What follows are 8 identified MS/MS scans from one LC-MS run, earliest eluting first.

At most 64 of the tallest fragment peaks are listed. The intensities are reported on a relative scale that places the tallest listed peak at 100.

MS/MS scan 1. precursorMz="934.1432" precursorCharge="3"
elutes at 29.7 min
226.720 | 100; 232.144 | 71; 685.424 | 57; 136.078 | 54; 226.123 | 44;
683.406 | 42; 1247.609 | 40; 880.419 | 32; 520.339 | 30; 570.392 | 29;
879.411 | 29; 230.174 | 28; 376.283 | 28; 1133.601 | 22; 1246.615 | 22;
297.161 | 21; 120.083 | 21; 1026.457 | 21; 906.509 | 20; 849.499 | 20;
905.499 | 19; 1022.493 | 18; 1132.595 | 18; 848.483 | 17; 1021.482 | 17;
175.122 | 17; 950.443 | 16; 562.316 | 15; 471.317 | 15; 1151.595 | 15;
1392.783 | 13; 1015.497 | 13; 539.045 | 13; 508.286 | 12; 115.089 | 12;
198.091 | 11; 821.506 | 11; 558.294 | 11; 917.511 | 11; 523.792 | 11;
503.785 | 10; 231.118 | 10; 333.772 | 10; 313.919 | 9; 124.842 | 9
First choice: (tmt)-QLVDYGTGSLGAYPQAAPTNYGN(deam)GR
Confidence in the match: 90%
Close rivals: none
Annotated peaks:
226.720 | 100 (n/a); 232.144 | 71 (y2); 685.424 | 57 (b4); 136.078 | 54 (Y immonium); 226.123 | 44 (n/a);
683.406 | 42 (n/a); 1247.609 | 40 (n/a); 880.419 | 32 (y8 M+1); 520.339 | 30 (n/a); 570.392 | 29 (b3);
879.411 | 29 (y8); 230.174 | 28 (whole tag); 376.283 | 28 (n/a); 1133.601 | 22 (b9-NH3); 1246.615 | 22 (y12);
297.161 | 21 (int. PQA); 120.083 | 21 (n/a); 1026.457 | 21 (n/a); 906.509 | 20 (b6 M+1); 849.499 | 20 (n/a);
905.499 | 19 (b6); 1022.493 | 18 (y10 M+1); 1132.595 | 18 (b9-H2O); 848.483 | 17 (b5); 1021.482 | 17 (y10);
175.122 | 17 (y1); 950.443 | 16 (y9); 562.316 | 15 (n/a); 471.317 | 15 (b2); 1151.595 | 15 (n/a);
1392.783 | 13 (n/a); 1015.497 | 13 (n/a); 539.045 | 13 (n/a); 508.286 | 12 (n/a); 115.089 | 12 (n/a);
198.091 | 11 (n/a); 821.506 | 11 (n/a); 558.294 | 11 (n/a); 917.511 | 11 (n/a); 523.792 | 11 (n/a);
503.785 | 10 (n/a); 231.118 | 10 (n/a); 333.772 | 10 (n/a); 313.919 | 9 (n/a); 124.842 | 9 (n/a)

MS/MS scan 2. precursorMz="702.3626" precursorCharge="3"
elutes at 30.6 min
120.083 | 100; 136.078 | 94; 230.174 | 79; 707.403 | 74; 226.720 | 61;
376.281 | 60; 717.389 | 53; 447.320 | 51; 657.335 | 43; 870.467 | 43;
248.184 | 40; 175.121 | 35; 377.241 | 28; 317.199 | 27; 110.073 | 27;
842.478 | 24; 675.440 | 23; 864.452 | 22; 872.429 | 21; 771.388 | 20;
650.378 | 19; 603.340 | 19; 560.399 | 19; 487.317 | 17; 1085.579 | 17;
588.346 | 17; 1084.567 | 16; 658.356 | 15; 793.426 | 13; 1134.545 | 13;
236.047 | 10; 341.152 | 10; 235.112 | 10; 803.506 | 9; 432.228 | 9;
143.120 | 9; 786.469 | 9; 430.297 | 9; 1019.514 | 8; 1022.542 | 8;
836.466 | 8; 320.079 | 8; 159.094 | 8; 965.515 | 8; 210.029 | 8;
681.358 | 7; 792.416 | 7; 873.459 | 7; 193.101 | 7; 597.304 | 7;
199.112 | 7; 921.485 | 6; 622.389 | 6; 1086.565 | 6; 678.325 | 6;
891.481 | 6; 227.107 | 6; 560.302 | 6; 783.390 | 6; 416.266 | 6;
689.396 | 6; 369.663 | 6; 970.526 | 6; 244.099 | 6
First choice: (tmt)-SLGYGYVN(deam)FTNPQDAAR picked at isotope +2
Confidence in the match: 90%
Close rivals: none
Annotated peaks:
120.083 | 100 (F immonium); 136.078 | 94 (Y immonium); 230.174 | 79 (whole tag); 707.403 | 74 (b5); 226.720 | 61 (n/a);
376.281 | 60 (n/a); 717.389 | 53 (n/a); 447.320 | 51 (n/a); 657.335 | 43 (y6); 870.467 | 43 (b6);
248.184 | 40 (n/a); 175.121 | 35 (y1); 377.241 | 28 (n/a); 317.199 | 27 (b1); 110.073 | 27 (n/a);
842.478 | 24 (a6); 675.440 | 23 (n/a); 864.452 | 22 (n/a); 872.429 | 21 (y8); 771.388 | 20 (y7);
650.378 | 19 (b4); 603.340 | 19 (n/a); 560.399 | 19 (n/a); 487.317 | 17 (b3); 1085.579 | 17 (b8 M+1);
588.346 | 17 (n/a); 1084.567 | 16 (b8); 658.356 | 15 (n/a); 793.426 | 13 (n/a); 1134.545 | 13 (y10);
236.047 | 10 (n/a); 341.152 | 10 (int. PQD); 235.112 | 10 (n/a); 803.506 | 9 (n/a); 432.228 | 9 (y4);
143.120 | 9 (n/a); 786.469 | 9 (n/a); 430.297 | 9 (b2); 1019.514 | 8 (y9); 1022.542 | 8 (n/a);
836.466 | 8 (n/a); 320.079 | 8 (n/a); 159.094 | 8 (n/a); 965.515 | 8 (n/a); 210.029 | 8 (n/a);
681.358 | 7 (n/a); 792.416 | 7 (n/a); 873.459 | 7 (n/a); 193.101 | 7 (n/a); 597.304 | 7 (n/a);
199.112 | 7 (n/a); 921.485 | 6 (n/a); 622.389 | 6 (a4); 1086.565 | 6 (b8 M+2); 678.325 | 6 (n/a);
891.481 | 6 (n/a); 227.107 | 6 (n/a); 560.302 | 6 (y5); 783.390 | 6 (n/a); 416.266 | 6 (n/a);
689.396 | 6 (b5-H2O); 369.663 | 6 (n/a); 970.526 | 6 (n/a); 244.099 | 6 (int. QD)

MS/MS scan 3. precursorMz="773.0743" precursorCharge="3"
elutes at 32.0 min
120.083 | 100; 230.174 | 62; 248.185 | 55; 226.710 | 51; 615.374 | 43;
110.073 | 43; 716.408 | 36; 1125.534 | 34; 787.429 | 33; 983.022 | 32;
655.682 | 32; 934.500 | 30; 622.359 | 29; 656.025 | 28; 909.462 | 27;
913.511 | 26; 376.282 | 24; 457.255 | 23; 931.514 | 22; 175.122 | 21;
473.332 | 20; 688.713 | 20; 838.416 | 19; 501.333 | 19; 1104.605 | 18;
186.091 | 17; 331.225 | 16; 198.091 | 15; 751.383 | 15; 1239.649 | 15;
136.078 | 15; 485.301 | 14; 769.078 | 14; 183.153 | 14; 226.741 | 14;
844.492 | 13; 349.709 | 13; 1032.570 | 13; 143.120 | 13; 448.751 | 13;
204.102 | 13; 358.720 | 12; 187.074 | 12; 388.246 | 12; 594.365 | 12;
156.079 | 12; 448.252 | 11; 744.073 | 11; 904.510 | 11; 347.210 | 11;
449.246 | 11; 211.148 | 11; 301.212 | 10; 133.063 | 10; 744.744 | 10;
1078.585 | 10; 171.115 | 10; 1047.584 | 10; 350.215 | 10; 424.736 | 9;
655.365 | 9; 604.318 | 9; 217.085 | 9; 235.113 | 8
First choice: (tmt)-ASLNTQSFISEASFQETAR picked at isotope +1
Confidence in the match: 99%
Close rivals: none
Annotated peaks:
120.083 | 100 (F immonium); 230.174 | 62 (whole tag); 248.185 | 55 (n/a); 226.710 | 51 (n/a); 615.374 | 43 (b4);
110.073 | 43 (n/a); 716.408 | 36 (n/a); 1125.534 | 34 (y10); 787.429 | 33 (n/a); 983.022 | 32 (n/a);
655.682 | 32 (n/a); 934.500 | 30 (n/a); 622.359 | 29 (n/a); 656.025 | 28 (n/a); 909.462 | 27 (y8);
913.511 | 26 (b7-H2O); 376.282 | 24 (n/a); 457.255 | 23 (n/a); 931.514 | 22 (b7); 175.122 | 21 (y1);
473.332 | 20 (a3); 688.713 | 20 (n/a); 838.416 | 19 (y7); 501.333 | 19 (b3); 1104.605 | 18 (n/a);
186.091 | 17 (n/a); 331.225 | 16 (n/a); 198.091 | 15 (n/a); 751.383 | 15 (y6); 1239.649 | 15 (n/a);
136.078 | 15 (n/a); 485.301 | 14 (n/a); 769.078 | 14 (n/a); 183.153 | 14 (n/a); 226.741 | 14 (n/a);
844.492 | 13 (b6); 349.709 | 13 (n/a); 1032.570 | 13 (n/a); 143.120 | 13 (n/a); 448.751 | 13 (n/a);
204.102 | 13 (n/a); 358.720 | 12 (n/a); 187.074 | 12 (n/a); 388.246 | 12 (b2); 594.365 | 12 (n/a);
156.079 | 12 (n/a); 448.252 | 11 (n/a); 744.073 | 11 (n/a); 904.510 | 11 (n/a); 347.210 | 11 (y3);
449.246 | 11 (n/a); 211.148 | 11 (n/a); 301.212 | 10 (b1); 133.063 | 10 (n/a); 744.744 | 10 (n/a);
1078.585 | 10 (b8); 171.115 | 10 (n/a); 1047.584 | 10 (n/a); 350.215 | 10 (n/a); 424.736 | 9 (n/a);
655.365 | 9 (n/a); 604.318 | 9 (y5); 217.085 | 9 (n/a); 235.113 | 8 (n/a)

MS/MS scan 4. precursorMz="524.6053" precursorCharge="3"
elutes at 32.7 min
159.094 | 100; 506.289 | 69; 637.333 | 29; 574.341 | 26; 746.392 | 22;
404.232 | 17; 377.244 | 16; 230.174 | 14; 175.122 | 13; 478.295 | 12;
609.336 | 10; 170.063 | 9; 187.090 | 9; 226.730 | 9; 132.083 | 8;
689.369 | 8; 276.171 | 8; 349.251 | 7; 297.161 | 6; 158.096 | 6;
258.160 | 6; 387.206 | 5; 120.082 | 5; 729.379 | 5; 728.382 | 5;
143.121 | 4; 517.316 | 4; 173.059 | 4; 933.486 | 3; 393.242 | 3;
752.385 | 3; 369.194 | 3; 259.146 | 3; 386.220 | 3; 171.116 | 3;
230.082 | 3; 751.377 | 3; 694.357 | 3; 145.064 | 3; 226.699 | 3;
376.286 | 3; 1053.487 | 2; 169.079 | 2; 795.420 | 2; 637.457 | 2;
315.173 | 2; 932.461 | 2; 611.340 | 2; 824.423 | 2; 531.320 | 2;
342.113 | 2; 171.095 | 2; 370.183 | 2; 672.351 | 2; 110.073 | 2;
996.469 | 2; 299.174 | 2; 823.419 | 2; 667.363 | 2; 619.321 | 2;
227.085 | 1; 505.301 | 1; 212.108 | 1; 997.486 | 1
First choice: (tmt)-FEMWGDGLQTR picked at isotope +3
Confidence in the match: 99%
Close rivals: none
Annotated peaks:
159.094 | 100 (W immonium); 506.289 | 69 (b2); 637.333 | 29 (b3); 574.341 | 26 (y5); 746.392 | 22 (y7);
404.232 | 17 (y3); 377.244 | 16 (b1); 230.174 | 14 (whole tag); 175.122 | 13 (y1); 478.295 | 12 (a2);
609.336 | 10 (a3); 170.063 | 9 (n/a); 187.090 | 9 (n/a); 226.730 | 9 (n/a); 132.083 | 8 (n/a);
689.369 | 8 (y6); 276.171 | 8 (y2); 349.251 | 7 (a1); 297.161 | 6 (n/a); 158.096 | 6 (y1-NH3);
258.160 | 6 (y2-H2O); 387.206 | 5 (y3-NH3); 120.082 | 5 (F immonium); 729.379 | 5 (y7-H2O M+1); 728.382 | 5 (y7-H2O);
143.121 | 4 (int. GL-CO); 517.316 | 4 (y4); 173.059 | 4 (int. GD); 933.486 | 3 (n/a); 393.242 | 3 (n/a);
752.385 | 3 (n/a); 369.194 | 3 (n/a); 259.146 | 3 (y2-NH3); 386.220 | 3 (y3-H2O); 171.116 | 3 (int. GL);
230.082 | 3 (int. GDG); 751.377 | 3 (n/a); 694.357 | 3 (n/a); 145.064 | 3 (int. GD-CO); 226.699 | 3 (n/a);
376.286 | 3 (n/a); 1053.487 | 2 (n/a); 169.079 | 2 (n/a); 795.420 | 2 (a4); 637.457 | 2 (n/a);
315.173 | 2 (n/a); 932.461 | 2 (n/a); 611.340 | 2 (n/a); 824.423 | 2 (b4 M+1); 531.320 | 2 (n/a);
342.113 | 2 (n/a); 171.095 | 2 (n/a); 370.183 | 2 (n/a); 672.351 | 2 (n/a); 110.073 | 2 (n/a);
996.469 | 2 (n/a); 299.174 | 2 (int. GLQ); 823.419 | 2 (b4); 667.363 | 2 (n/a); 619.321 | 2 (b3-H2O);
227.085 | 1 (n/a); 505.301 | 1 (n/a); 212.108 | 1 (n/a); 997.486 | 1 (n/a)

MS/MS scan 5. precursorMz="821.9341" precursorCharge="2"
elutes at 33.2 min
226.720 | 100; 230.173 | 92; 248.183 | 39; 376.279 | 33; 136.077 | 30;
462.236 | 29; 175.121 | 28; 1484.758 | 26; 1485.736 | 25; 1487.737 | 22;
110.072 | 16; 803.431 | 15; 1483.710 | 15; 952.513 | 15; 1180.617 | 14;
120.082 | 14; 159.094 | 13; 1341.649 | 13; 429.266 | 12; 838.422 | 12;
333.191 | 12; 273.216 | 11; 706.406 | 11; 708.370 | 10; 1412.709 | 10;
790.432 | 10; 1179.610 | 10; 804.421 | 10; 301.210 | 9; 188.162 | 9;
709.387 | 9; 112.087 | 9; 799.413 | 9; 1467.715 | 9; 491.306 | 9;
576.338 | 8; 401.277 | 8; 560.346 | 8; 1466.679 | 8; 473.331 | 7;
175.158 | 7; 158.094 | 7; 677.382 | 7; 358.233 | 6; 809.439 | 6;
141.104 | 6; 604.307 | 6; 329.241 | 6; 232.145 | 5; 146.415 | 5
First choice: (tmt)-AGAFTC(cam)LLDETGR picked at isotope +3
Confidence in the match: 99%
Close rivals: none
Annotated peaks:
226.720 | 100 (n/a); 230.173 | 92 (whole tag); 248.183 | 39 (n/a); 376.279 | 33 (n/a); 136.077 | 30 (n/a);
462.236 | 29 (y4); 175.121 | 28 (y1); 1484.758 | 26 (n/a); 1485.736 | 25 (n/a); 1487.737 | 22 (n/a);
110.072 | 16 (n/a); 803.431 | 15 (y7); 1483.710 | 15 (n/a); 952.513 | 15 (n/a); 1180.617 | 14 (n/a);
120.082 | 14 (F immonium); 159.094 | 13 (n/a); 1341.649 | 13 (n/a); 429.266 | 12 (b3); 838.422 | 12 (n/a);
333.191 | 12 (y3); 273.216 | 11 (a1); 706.406 | 11 (n/a); 708.370 | 10 (n/a); 1412.709 | 10 (n/a);
790.432 | 10 (n/a); 1179.610 | 10 (n/a); 804.421 | 10 (y7 M+1); 301.210 | 9 (b1); 188.162 | 9 (n/a);
709.387 | 9 (n/a); 112.087 | 9 (R-NH3 immonium); 799.413 | 9 (n/a); 1467.715 | 9 (n/a); 491.306 | 9 (n/a);
576.338 | 8 (b4); 401.277 | 8 (a3); 560.346 | 8 (n/a); 1466.679 | 8 (n/a); 473.331 | 7 (n/a);
175.158 | 7 (n/a); 158.094 | 7 (y1-NH3); 677.382 | 7 (b5); 358.233 | 6 (b2); 809.439 | 6 (n/a);
141.104 | 6 (n/a); 604.307 | 6 (n/a); 329.241 | 6 (n/a); 232.145 | 5 (y2); 146.415 | 5 (n/a)

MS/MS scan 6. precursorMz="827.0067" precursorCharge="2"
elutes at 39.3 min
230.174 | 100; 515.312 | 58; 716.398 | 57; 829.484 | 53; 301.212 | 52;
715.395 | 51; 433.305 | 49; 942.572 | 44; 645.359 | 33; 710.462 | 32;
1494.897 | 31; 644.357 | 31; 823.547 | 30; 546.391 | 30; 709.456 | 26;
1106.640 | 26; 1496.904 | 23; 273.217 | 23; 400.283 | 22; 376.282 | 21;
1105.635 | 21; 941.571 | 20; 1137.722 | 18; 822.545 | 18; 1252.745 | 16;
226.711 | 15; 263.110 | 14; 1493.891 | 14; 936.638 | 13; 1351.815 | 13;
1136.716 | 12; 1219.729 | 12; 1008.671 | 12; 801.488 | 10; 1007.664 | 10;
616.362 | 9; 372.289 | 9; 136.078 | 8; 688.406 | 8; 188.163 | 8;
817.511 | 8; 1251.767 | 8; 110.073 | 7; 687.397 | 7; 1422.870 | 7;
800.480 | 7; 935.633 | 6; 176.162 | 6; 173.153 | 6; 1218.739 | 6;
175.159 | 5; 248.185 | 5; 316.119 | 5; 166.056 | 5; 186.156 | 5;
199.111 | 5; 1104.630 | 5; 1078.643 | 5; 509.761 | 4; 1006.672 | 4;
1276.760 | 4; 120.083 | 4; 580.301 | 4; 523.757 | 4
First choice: (tmt)-AVDEAILYLGK(tmt) picked at isotope +3
Confidence in the match: 90%
Close rivals: none
Annotated peaks:
230.174 | 100 (whole tag); 515.312 | 58 (b3); 716.398 | 57 (b5 M+1); 829.484 | 53 (n/a); 301.212 | 52 (b1);
715.395 | 51 (b5); 433.305 | 49 (y2); 942.572 | 44 (b7 M+1); 645.359 | 33 (b4 M+1); 710.462 | 32 (y4 M+1);
1494.897 | 31 (n/a); 644.357 | 31 (b4); 823.547 | 30 (y5 M+1); 546.391 | 30 (y3); 709.456 | 26 (y4);
1106.640 | 26 (b8 M+2); 1496.904 | 23 (n/a); 273.217 | 23 (a1); 400.283 | 22 (b2); 376.282 | 21 (y1);
1105.635 | 21 (b8 M+1); 941.571 | 20 (b7); 1137.722 | 18 (n/a); 822.545 | 18 (y5); 1252.745 | 16 (n/a);
226.711 | 15 (n/a); 263.110 | 14 (n/a); 1493.891 | 14 (n/a); 936.638 | 13 (y6 M+1); 1351.815 | 13 (n/a);
1136.716 | 12 (n/a); 1219.729 | 12 (n/a); 1008.671 | 12 (y7 M+2); 801.488 | 10 (n/a); 1007.664 | 10 (y7 M+1);
616.362 | 9 (a4); 372.289 | 9 (a2); 136.078 | 8 (Y immonium); 688.406 | 8 (a5 M+1); 188.163 | 8 (n/a);
817.511 | 8 (n/a); 1251.767 | 8 (n/a); 110.073 | 7 (n/a); 687.397 | 7 (a5); 1422.870 | 7 (n/a);
800.480 | 7 (n/a); 935.633 | 6 (y6); 176.162 | 6 (n/a); 173.153 | 6 (n/a); 1218.739 | 6 (n/a);
175.159 | 5 (n/a); 248.185 | 5 (n/a); 316.119 | 5 (int. DEA); 166.056 | 5 (n/a); 186.156 | 5 (n/a);
199.111 | 5 (n/a); 1104.630 | 5 (b8); 1078.643 | 5 (n/a); 509.761 | 4 (n/a); 1006.672 | 4 (y7);
1276.760 | 4 (n/a); 120.083 | 4 (n/a); 580.301 | 4 (n/a); 523.757 | 4 (n/a)

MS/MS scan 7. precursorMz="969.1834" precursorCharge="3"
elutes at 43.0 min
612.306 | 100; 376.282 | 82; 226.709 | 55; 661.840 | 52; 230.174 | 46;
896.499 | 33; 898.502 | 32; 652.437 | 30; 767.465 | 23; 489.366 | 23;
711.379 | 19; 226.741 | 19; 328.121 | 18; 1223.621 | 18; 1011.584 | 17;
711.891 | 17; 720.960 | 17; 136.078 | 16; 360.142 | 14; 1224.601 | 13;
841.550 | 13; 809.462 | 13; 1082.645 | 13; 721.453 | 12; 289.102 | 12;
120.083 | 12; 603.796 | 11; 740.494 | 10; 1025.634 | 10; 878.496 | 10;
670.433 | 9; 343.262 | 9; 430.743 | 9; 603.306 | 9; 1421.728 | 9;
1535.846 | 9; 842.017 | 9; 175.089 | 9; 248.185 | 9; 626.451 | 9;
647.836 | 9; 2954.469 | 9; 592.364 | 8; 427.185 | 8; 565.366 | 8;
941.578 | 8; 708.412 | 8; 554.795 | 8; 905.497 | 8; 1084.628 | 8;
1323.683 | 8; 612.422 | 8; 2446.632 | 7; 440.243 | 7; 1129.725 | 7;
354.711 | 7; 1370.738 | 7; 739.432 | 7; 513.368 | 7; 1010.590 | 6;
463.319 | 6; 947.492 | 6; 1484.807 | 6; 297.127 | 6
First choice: (tmt)-LHNNTSPDDVVIC(cam)QALMDYIK(tmt) picked at isotope +1
Confidence in the match: 95%
Close rivals: none
Annotated peaks:
612.306 | 100 (b9²⁺); 376.282 | 82 (y1); 226.709 | 55 (n/a); 661.840 | 52 (b10²⁺); 230.174 | 46 (whole tag);
896.499 | 33 (b6); 898.502 | 32 (y5); 652.437 | 30 (y3); 767.465 | 23 (y4); 489.366 | 23 (y2);
711.379 | 19 (b11²⁺); 226.741 | 19 (n/a); 328.121 | 18 (int. PDD); 1223.621 | 18 (b9); 1011.584 | 17 (y6);
711.891 | 17 (b11²⁺ M+1); 720.960 | 17 (n/a); 136.078 | 16 (Y immonium); 360.142 | 14 (int. C(cam)QA); 1224.601 | 13 (n/a);
841.550 | 13 (n/a); 809.462 | 13 (b5); 1082.645 | 13 (y7); 721.453 | 12 (n/a); 289.102 | 12 (int. C(cam)Q);
120.083 | 12 (n/a); 603.796 | 11 (b9-NH3²⁺); 740.494 | 10 (n/a); 1025.634 | 10 (n/a); 878.496 | 10 (b6-H2O);
670.433 | 9 (n/a); 343.262 | 9 (b1); 430.743 | 9 (n/a); 603.306 | 9 (b9-H2O²⁺); 1421.728 | 9 (b11);
1535.846 | 9 (n/a); 842.017 | 9 (n/a); 175.089 | 9 (n/a); 248.185 | 9 (n/a); 626.451 | 9 (n/a);
647.836 | 9 (n/a); 2954.469 | 9 (n/a); 592.364 | 8 (n/a); 427.185 | 8 (int. PDDV); 565.366 | 8 (n/a);
941.578 | 8 (n/a); 708.412 | 8 (b4); 554.795 | 8 (b8²⁺); 905.497 | 8 (n/a); 1084.628 | 8 (n/a);
1323.683 | 8 (n/a); 612.422 | 8 (n/a); 2446.632 | 7 (n/a); 440.243 | 7 (b6-NH3²⁺); 1129.725 | 7 (n/a);
354.711 | 7 (b4²⁺); 1370.738 | 7 (y9); 739.432 | 7 (n/a); 513.368 | 7 (n/a); 1010.590 | 6 (n/a);
463.319 | 6 (n/a); 947.492 | 6 (b15²⁺); 1484.807 | 6 (n/a); 297.127 | 6 (n/a)

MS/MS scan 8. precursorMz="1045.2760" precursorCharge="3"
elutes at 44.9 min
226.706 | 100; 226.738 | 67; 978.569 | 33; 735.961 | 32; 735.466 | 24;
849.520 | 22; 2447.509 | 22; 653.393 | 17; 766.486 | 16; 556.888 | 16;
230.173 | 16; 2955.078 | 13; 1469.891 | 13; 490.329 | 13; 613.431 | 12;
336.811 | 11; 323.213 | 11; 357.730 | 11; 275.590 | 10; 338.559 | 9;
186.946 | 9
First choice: (tmt)-K(tmt)LTPTLLEDIDESQLPDIYGGK(tmt) picked at isotope +1
Confidence in the match: 85%
Close rivals: none
Annotated peaks:
226.706 | 100 (n/a); 226.738 | 67 (n/a); 978.569 | 33 (y7); 735.961 | 32 (b9²⁺ M+1); 735.466 | 24 (b9²⁺);
849.520 | 22 (b11²⁺); 2447.509 | 22 (n/a); 653.393 | 17 (y4); 766.486 | 16 (y5); 556.888 | 16 (b6²⁺);
230.173 | 16 (whole tag); 2955.078 | 13 (n/a); 1469.891 | 13 (n/a); 490.329 | 13 (y3); 613.431 | 12 (b7²⁺);
336.811 | 11 (n/a); 323.213 | 11 (n/a); 357.730 | 11 (n/a); 275.590 | 10 (n/a); 338.559 | 9 (n/a);
186.946 | 9 (n/a)

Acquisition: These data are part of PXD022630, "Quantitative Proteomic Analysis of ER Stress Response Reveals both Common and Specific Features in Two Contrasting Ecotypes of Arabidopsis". Sampled organism(s): Arabidopsis thaliana. Sample conditions: material: whole seedlings. The proteins were cleaved with trypsin. Mass spectrometer: Q Exactive. Fragmentation method: HCD.